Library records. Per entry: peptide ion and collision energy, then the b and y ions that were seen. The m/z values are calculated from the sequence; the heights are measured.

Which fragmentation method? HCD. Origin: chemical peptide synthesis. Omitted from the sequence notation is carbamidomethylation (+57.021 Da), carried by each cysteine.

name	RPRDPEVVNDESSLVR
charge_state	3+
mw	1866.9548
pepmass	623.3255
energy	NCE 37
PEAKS
[175.119,21] = y1+
[205.635,5] = b3++
[254.161,4] = b2+
[263.148,100] = b4++
[274.187,2] = y2+
[376.196,21] = b6++
[387.271,3] = y3+
[410.262,1] = b3+
[425.730,9] = b7++
[474.303,4] = y4+
[475.264,5] = b8++
[525.289,8] = b4+
[532.286,4] = b9++
[561.336,16] = y5+
[589.799,20] = b10++
[654.321,7] = b11++
[690.378,24] = y6+
[697.837,3] = b12++
[741.353,8] = b13++
[751.385,1] = b6+
[797.895,5] = b14++
[805.405,13] = y7+
[847.429,2] = b15++
[850.453,2] = b7+
[856.434,7] = y15++
[919.448,21] = y8+
[1018.516,11] = y9+
[1117.585,6] = y10+
[1343.680,23] = y12+

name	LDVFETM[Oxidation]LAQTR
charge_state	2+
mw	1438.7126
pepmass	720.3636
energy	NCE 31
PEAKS
[175.119,14] = y1+
[229.118,75] = b2+
[276.167,23] = y2+
[328.187,70] = b3+
[404.225,34] = y3+
[418.718,6] = y7++
[475.255,63] = b4+
[556.774,15] = y9++
[588.346,40] = y5+
[735.382,33] = y6+
[836.429,100] = y7+
[965.465,98] = b8+
[1112.541,72] = y9+
[1211.609,16] = y10+
[1326.636,9] = y11+

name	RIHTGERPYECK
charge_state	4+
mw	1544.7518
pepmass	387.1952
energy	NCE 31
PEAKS
[147.113,26] = y1+
[204.129,53] = b3++
[254.653,9] = b4++
[270.192,80] = b2+
[283.164,4] = b5++
[307.143,68] = y2+
[347.685,4] = b6++
[348.655,5] = y5++
[370.865,8] = b9+++
[407.251,62] = b3+
[413.879,19] = b10+++
[425.736,8] = b7++
[426.705,5] = y6++
[436.186,14] = y3+
[467.223,28] = b11+++
[491.227,13] = y7++
[519.737,100] = y8++
[555.794,17] = b9++
[570.261,72] = y9++
[599.249,6] = y4+
[620.315,47] = b10++
[694.363,4] = b6+
[696.302,19] = y5+
[852.403,5] = y6+
[1038.467,6] = y8+

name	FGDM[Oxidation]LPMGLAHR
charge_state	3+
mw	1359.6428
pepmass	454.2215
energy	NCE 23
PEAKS
[156.593,5] = y2++
[175.119,11] = y1+
[192.111,7] = y3++
[205.097,21] = b2+
[248.653,11] = y4++
[277.164,23] = y5++
[312.178,18] = y2+
[320.124,10] = b3+
[342.684,2] = y6++
[383.215,67] = y3+
[391.211,51] = y7++
[447.753,18] = y8++
[467.159,16] = b4+
[496.299,17] = y4+
[521.270,13] = y9++
[553.320,100] = y5+
[578.784,34] = y10++
[580.244,58] = b5+
[607.294,83] = y11++
[677.296,30] = b6+
[684.361,23] = y6+
[781.414,49] = y7+
[808.337,4] = b7+
[865.358,28] = b8+
[894.498,3] = y8+
[978.442,2] = b9+

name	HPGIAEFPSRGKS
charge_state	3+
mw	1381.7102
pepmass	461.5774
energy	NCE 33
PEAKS
[106.050,8] = y1+
[234.145,2] = y2+
[235.119,45] = b2+
[292.140,2] = b3+
[316.180,40] = y6++
[389.714,10] = y7++
[405.224,11] = b4+
[447.267,2] = y4+
[476.262,20] = b5+
[489.754,3] = y9++
[534.299,17] = y5+
[546.296,1] = y10++
[574.807,4] = y11++
[605.304,40] = b6+
[623.333,10] = y12++
[631.352,100] = y6+
[639.341,3] = b12++
[752.373,4] = b7+
[778.421,14] = y7+
[907.463,6] = y8+
[978.500,9] = y9+
[1148.606,2] = y11+

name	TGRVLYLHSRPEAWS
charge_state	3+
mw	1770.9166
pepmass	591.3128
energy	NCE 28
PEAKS
[106.050,18] = y1+
[292.129,8] = y2+
[470.772,8] = b8++
[485.230,13] = y8++
[527.330,5] = b5+
[592.338,8] = b10++
[690.393,13] = b6+
[705.386,26] = b12++
[740.905,100] = b13++
[745.363,3] = y6+
[803.477,18] = b7+
[832.395,18] = y7+
[833.944,39] = b14++
[969.454,11] = y8+

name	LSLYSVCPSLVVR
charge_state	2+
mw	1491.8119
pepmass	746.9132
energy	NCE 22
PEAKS
[175.119,4] = y1+
[201.123,5] = b2+
[274.187,6] = y2+
[314.207,16] = b3+
[373.256,7] = y3+
[415.731,2] = y7++
[477.271,15] = b4+
[486.340,2] = y4+
[508.781,2] = y9++
[564.303,7] = b5+
[573.372,2] = y5+
[590.313,21] = y10++
[646.855,26] = y11++
[663.371,13] = b6+
[670.425,57] = y6+
[690.371,5] = y12++
[823.402,9] = b7+
[830.455,100] = y7+
[929.524,35] = y8+
[1016.556,75] = y9+
[1120.571,1] = b10+
[1179.619,34] = y10+
[1292.703,4] = y11+
[1318.708,2] = b12+

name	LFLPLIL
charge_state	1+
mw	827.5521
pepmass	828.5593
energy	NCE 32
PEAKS
[245.186,61] = y2+
[261.160,83] = b2+
[358.270,7] = y3+
[374.244,38] = b3+
[455.323,100] = y4+
[471.297,63] = b4+
[568.407,15] = y5+
[584.381,44] = b5+
[697.465,6] = b6+

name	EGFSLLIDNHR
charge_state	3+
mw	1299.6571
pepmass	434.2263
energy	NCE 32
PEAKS
[156.593,1] = y2++
[175.119,17] = y1+
[187.071,4] = b2+
[213.614,6] = y3++
[271.128,8] = y4++
[312.178,8] = y2+
[327.670,33] = y5++
[384.212,47] = y6++
[426.221,41] = y3+
[440.754,10] = y7++
[484.270,14] = y8++
[541.248,100] = y4+
[654.332,79] = y5+
[767.416,36] = y6+
[880.500,3] = y7+
[967.532,2] = y8+

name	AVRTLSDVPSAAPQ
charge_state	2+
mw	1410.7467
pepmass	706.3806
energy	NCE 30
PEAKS
[147.076,9] = y1+
[244.129,100] = y2+
[315.166,8] = y3+
[421.740,1] = b8++
[570.288,6] = y6+
[743.405,12] = b7+
[842.473,15] = b8+
[1026.558,2] = b10+
[1097.595,7] = b11+
[1168.632,47] = b12+

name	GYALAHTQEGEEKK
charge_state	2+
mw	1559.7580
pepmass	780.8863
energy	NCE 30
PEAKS
[147.113,18] = y1+
[221.092,28] = b2+
[275.208,32] = y2+
[292.129,100] = b3+
[404.250,16] = y3+
[405.213,18] = b4+
[476.250,14] = b5+
[543.265,31] = y9++
[578.783,27] = y10++
[590.314,16] = y5+
[613.309,28] = b6+
[635.325,42] = y11++
[670.844,38] = y12++
[707.833,9] = b13++
[714.357,14] = b7+
[719.357,15] = y6+
[752.376,10] = y13++
[842.416,8] = b8+
[847.416,15] = y7+
[948.463,58] = y8+
[971.458,20] = b9+
[1085.522,85] = y9+
[1156.559,60] = y10+
[1157.522,45] = b11+
[1269.643,15] = y11+
[1286.565,45] = b12+
[1340.680,8] = y12+
[1414.660,8] = b13+

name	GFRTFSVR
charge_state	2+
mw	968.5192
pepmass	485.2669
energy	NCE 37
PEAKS
[175.119,99] = y1+
[205.097,20] = b2+
[274.187,7] = y2+
[305.161,2] = b5++
[348.677,3] = b6++
[361.219,18] = y3+
[383.222,8] = y6++
[456.756,4] = y7++
[462.246,7] = b4+
[508.288,39] = y4+
[609.336,100] = y5+
[696.346,54] = b6+
[795.415,15] = b7+